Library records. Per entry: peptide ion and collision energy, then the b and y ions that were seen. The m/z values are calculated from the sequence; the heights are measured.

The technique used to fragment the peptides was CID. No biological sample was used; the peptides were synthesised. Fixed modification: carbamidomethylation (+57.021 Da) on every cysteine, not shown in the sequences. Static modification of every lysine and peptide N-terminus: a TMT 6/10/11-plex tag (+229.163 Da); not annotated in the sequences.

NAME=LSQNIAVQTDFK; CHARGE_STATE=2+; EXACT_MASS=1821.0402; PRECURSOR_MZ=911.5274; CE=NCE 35
M/Z|int|label
1479.8004|200|y11
1446.7791|70|b11
1392.7684|50|y10
1299.7106|799|b10
1264.7098|130|y9
1184.6836|60|b9
1150.6670|120|y8
1083.6360|170|b8
1037.5829|450|y7
966.5458|230|y6
955.5774|360|b7
867.4774|310|y5
856.5090|360|b6
785.4719|390|b5
740.4039|40|y11^2
739.4188|190|y4
672.3878|310|b4
638.3711|100|y3
575.8371|10|y8^2
558.3448|90|b3
523.3442|999|y2
430.2863|60|b2
376.2757|110|y1
343.2543|90|b1
$$$$

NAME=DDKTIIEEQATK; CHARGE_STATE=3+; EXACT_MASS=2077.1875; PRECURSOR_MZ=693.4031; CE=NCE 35
M/Z|int|label
1402.7830|30|b8
1273.7404|40|b7
1261.7201|30|y9
1160.6724|40|y8
1144.6978|70|b6
1047.5884|260|y7
1031.6138|80|b5
934.5043|350|y6
918.5297|50|b4
867.5061|160|y11^2
851.9668|190|b11^2
817.4820|20|b3
809.9926|569|y10^2
805.4617|360|y5
801.4430|480|b10^2
765.9244|999|b9^2
701.8951|450|b8^2
676.4191|350|y4
637.3738|769|b7^2
572.8525|529|b6^2
548.3605|539|y3
524.2978|10|y7^2
516.3105|589|b5^2
477.3234|549|y2
460.2241|689|b2
409.2446|50|b3^2
376.2757|230|y1
345.1971|140|b1
239.1653|10|y2^2
$$$$

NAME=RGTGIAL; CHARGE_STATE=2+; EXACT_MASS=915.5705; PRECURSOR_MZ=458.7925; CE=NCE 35
M/Z|int|label
785.4831|143|b6
714.4460|285|b5
601.3619|57|b4
393.2452|999|b6^2
386.2713|57|b1
357.7266|514|b5^2
301.1846|228|b4^2
203.1390|171|y2
$$$$